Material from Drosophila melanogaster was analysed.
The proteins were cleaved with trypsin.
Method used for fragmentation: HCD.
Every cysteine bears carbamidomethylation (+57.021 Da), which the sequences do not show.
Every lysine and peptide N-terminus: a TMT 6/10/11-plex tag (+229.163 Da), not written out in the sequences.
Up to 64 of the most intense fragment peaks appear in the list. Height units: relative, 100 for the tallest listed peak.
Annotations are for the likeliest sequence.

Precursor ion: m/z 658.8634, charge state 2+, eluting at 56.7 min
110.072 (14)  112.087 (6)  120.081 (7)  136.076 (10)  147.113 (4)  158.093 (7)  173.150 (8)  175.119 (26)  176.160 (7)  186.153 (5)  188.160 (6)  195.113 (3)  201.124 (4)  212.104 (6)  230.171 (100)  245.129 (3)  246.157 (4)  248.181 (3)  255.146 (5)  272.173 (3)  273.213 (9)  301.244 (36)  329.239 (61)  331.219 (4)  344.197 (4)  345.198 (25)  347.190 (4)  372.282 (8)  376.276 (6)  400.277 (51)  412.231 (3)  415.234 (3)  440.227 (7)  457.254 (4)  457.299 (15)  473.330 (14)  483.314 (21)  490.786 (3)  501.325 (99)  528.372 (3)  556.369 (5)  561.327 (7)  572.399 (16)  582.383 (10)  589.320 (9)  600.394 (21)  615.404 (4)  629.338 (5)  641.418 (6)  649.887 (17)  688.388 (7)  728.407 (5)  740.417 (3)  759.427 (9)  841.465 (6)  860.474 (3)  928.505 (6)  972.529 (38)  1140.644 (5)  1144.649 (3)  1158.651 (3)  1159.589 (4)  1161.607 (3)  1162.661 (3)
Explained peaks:
y1 +R	175.119
y2 +A	246.157
y4 +PN	457.254
y6 +AT	629.338
y7 +V	728.407
y9 +PF	972.529
b1 +D	345.198
b3 +PF	589.320
b4 +V	688.388
b5 +A	759.427
b6 +T	860.474
y1-NH3	158.093
y4-NH3	440.227
a3	561.327
internal-PFV	344.197
internal-PFVA	415.234
R-NH3 immonium	112.087
F immonium	120.081
cleaved tag	230.171
Interpretation: DPFVATPNAR
Estimated confidence: confident
Alternatives: n/a
Mods: only the fixed ones | Molecular formula: C56[13C]4H94N15[15N]O17 | Theoretical neutral mass: 1315.7087 Da | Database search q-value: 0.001 | Protein: GM14617p (Mccc1, Q9V9T5) | Protein's organism: Drosophila melanogaster | Termini: one end was not made by the enzyme